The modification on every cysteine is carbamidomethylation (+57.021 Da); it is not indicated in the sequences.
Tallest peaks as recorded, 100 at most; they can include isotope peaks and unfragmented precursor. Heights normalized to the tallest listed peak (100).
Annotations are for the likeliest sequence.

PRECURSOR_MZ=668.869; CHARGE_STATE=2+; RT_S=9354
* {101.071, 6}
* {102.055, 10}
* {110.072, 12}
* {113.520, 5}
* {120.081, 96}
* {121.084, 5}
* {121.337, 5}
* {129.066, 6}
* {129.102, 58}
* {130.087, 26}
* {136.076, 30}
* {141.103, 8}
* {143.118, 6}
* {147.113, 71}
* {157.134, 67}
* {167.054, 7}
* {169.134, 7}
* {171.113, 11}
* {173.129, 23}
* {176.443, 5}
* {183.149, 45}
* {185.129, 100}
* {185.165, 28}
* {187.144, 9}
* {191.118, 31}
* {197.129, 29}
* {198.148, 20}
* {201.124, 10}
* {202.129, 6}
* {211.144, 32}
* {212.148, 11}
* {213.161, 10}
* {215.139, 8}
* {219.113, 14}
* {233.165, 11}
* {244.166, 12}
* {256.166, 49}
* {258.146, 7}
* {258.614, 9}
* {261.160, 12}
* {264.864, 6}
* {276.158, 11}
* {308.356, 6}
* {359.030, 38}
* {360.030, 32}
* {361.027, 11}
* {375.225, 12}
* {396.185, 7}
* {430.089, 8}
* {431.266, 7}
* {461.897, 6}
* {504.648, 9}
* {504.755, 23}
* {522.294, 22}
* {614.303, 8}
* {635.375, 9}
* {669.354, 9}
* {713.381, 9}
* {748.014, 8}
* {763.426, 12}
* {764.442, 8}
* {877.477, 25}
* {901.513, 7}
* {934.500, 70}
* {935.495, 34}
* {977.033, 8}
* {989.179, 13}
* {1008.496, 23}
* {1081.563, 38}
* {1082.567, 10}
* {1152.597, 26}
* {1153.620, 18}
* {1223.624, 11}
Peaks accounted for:
mz,ion
101.07,internal GA-CO
102.06,imm(E)
120.08,imm(F)
121.08,imm(F) 13C
129.07,internal GA
129.10,y_1-H2O
130.09,y_1-NH3
147.11,y_1
157.13,a_2
185.13,b_2
191.12,internal AF-CO
219.11,internal AF
233.17,internal LF-CO
256.17,b_3
258.15,y_2-H2O
261.16,internal LF
276.16,y_2
375.23,y_3
431.27,internal ALFV
522.29,y_4
614.30,b_7-NH3
635.38,y_5
763.43,y_7
877.48,y_8
934.50,y_9
1081.56,y_10
1082.57,y_10 13C
1152.60,y_11
1223.62,y_12
Proposed peptide: LAAFGNGALFVEK [very high]
Chemical formula: C63H97N15O17 | Theoretical neutral mass: 1335.7187 Da | Matched intensity: 57% | Bonds covered: 11 of 12 | Source protein: Pyruvate carboxylase, mitochondrial (PC, P11498) | Protein positions: 225-237 | Order not shown by the fragments: G7-A8

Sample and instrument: This sample is of Homo sapiens origin. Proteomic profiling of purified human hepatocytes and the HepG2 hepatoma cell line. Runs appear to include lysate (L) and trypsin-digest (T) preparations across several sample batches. Experimental condition: method: Q Exactive, LC-MS/MS. Tandem mass spectra were obtained by HCD.